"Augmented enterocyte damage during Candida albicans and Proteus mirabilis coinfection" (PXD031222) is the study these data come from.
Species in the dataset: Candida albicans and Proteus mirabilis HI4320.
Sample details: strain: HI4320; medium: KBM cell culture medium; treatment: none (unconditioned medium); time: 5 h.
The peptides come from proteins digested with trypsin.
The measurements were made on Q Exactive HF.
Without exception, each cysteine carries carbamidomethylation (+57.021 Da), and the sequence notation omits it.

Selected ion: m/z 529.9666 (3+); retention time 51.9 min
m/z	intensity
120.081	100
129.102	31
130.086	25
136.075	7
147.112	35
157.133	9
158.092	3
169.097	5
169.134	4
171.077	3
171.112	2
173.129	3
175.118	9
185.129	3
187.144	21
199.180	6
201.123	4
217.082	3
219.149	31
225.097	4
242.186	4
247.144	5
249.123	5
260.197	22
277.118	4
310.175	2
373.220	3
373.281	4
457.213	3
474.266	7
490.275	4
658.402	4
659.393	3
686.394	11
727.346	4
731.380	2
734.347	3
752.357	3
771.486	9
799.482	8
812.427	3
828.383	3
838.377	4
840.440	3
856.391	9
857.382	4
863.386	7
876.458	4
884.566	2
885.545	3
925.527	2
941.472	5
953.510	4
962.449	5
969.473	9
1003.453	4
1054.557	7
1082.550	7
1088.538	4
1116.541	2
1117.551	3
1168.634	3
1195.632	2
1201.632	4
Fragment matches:
* 147.112 = y1 +K
* 260.197 = y2 +L
* 373.281 = y3 +L
* 187.144 = y3(2+)
* 885.545 = y8
* 247.144 = b2 +VF
* 129.102 = y1-18
* 130.086 = y1-17
* 242.186 = y2-18
* 219.149 = a2
* 173.129 = int. SI-28
* 201.123 = int. SI
* 249.123 = int. FE-28
* 277.118 = int. FE
* 457.213 = int. EGNR
* 120.081 = immonium F
Candidate sequences:
1. VFEGNRPTNSILLK - 90%
Modifications: none | Formula: C71H118N20O21 | Bond coverage: 5 of 13 | Protein match: Glucose-6-phosphate isomerase (pgi, B4EYR8) | Location: 462-475 | Species: Proteus mirabilis | Stretches of unproven order: V1-F2, E3-R6, P7-I11